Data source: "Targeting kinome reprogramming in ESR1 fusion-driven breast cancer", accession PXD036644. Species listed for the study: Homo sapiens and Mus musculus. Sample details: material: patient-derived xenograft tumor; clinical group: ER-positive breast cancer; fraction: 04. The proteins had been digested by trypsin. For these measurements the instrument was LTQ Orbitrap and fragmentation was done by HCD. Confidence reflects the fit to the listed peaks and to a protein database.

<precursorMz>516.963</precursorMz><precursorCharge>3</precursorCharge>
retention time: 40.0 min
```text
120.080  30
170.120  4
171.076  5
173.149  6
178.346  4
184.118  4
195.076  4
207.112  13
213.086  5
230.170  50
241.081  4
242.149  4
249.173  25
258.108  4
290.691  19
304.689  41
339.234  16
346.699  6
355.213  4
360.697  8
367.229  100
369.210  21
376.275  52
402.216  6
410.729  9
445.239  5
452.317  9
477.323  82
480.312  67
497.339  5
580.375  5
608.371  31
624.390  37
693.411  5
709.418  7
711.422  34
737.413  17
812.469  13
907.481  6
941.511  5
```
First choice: (tmt)-HLQEEHGLK(tmt)
Certainty: fairly high
Chemical formula: C63[13C]8H115N17[15N]2O19
Theoretical neutral mass: 1547.8826 Da
Bond coverage: 5 of 8
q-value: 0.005
Organism: Mus musculus
Neutral mass: 1547.867 Da
Cleavage: one end was not made by the enzyme
Assignments: [(367.23, "b1"), (480.31, "b2"), (376.28, "y1"), (230.17, "tag ion"), (304.69, "b3^2"), (608.37, "b3"), (369.21, "b4^2"), (737.41, "b4"), (339.23, "a1"), (452.32, "a2"), (360.70, "b4-NH3^2"), (709.42, "a4"), (580.38, "a3"), (184.12, "b1^2"), (242.15, "internal LQ"), (258.11, "internal QE")]